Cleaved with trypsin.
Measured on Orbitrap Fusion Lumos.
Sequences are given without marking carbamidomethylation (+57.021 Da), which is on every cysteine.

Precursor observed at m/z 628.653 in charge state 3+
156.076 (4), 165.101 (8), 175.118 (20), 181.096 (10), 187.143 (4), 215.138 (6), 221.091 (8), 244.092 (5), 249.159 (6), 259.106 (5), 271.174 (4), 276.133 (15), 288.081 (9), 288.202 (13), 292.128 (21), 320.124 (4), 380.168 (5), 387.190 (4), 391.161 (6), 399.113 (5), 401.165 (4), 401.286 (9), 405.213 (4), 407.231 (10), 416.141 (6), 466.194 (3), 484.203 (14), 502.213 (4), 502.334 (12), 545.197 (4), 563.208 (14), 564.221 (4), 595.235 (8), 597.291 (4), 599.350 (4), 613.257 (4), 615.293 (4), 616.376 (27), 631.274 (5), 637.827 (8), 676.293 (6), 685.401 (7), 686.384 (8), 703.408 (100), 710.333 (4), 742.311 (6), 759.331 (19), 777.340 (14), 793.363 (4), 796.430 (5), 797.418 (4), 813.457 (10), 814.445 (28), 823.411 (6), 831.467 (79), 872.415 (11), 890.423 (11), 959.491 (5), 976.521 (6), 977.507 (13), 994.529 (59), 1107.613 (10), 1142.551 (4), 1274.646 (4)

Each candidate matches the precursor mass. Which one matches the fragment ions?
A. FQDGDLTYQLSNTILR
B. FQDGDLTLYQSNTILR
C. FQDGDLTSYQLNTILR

B (FQDGDLTLYQSNTILR). Matched b and y ion counts: 12 for A, 15 for B and 11 for C.

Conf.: confident
Labelled peaks:
175.12  y1
288.20  y2
401.29  y3
502.33  y4
616.38  y5
703.41  y6
831.47  y7
994.53  y8
1107.61  y9
276.13  b2
391.16  b3
563.21  b5
676.29  b6
777.34  b7
890.42  b8
271.17  y2-NH3
599.35  y5-NH3
685.40  y6-H2O
686.38  y6-NH3
813.46  y7-H2O
814.45  y7-NH3
407.23  y7-H2O^2
976.52  y8-H2O
977.51  y8-NH3
259.11  b2-NH3
545.20  b5-H2O
759.33  b7-H2O
872.42  b8-H2O
187.14  int. LT-CO
215.14  int. LT
244.09  int. QD
288.08  int. DGD
292.13  int. YQ
401.17  int. DGDL
405.21  int. LYQ
416.14  int. QDGD